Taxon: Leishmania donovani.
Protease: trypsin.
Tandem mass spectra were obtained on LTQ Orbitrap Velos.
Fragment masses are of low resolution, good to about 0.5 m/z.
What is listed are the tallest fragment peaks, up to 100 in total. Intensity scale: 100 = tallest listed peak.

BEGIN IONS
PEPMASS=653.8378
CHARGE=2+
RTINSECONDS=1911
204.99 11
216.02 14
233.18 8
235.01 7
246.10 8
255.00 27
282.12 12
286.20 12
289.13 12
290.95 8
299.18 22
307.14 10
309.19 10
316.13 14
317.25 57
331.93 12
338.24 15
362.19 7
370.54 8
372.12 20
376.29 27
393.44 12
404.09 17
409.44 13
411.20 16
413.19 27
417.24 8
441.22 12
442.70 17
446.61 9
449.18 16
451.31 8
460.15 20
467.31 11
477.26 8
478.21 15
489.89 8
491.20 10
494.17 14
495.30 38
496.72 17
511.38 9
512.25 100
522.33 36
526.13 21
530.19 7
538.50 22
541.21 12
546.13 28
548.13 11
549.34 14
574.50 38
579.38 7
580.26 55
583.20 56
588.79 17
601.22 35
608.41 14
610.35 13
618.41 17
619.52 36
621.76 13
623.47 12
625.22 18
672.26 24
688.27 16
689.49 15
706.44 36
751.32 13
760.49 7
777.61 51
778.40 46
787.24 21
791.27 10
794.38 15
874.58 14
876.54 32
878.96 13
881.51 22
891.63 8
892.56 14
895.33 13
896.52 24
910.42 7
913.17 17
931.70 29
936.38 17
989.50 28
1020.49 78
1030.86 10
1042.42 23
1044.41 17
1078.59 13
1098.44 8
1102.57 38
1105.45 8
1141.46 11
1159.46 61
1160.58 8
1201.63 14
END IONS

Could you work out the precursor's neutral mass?
1305.661 Da, from (m/z − 1.00728) × 2.

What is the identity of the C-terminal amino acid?
Lysine, written K.

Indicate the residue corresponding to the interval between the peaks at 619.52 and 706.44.
They sit 86.92 apart, and that matches serine (S) (residue mass 87.03).

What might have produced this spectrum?
ASQGSVASATAGATK
How sure: very high, 99%
Not ruled out: -

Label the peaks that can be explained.
512.25 [b6-H2O], 1020.49 [y12], 777.61 [y9], 619.52 [y7], 706.44 [y8], 601.22 [b7], 876.54 [y10], 931.70 [b11], 413.19 [b5-H2O], 376.29 [y4], 618.41 [y14^2+], 688.27 [b8], 316.13 [a4], 760.49 [y9-NH3], 530.19 [b6]

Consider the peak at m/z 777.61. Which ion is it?
What appears at m/z 777.61 is y9, namely the last 9 residues (ASATAGATK), charge 1+.

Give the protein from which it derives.
B30.2/SPRY domain-containing protein (CGC20_12325, A0A504XJ88), residues 1960 to 1974 (not unique: other genes encoding it, 4).

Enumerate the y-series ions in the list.
y4, y7, y8, y9, y10, y12 and y14.

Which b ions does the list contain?
b6, b7, b8 and b11.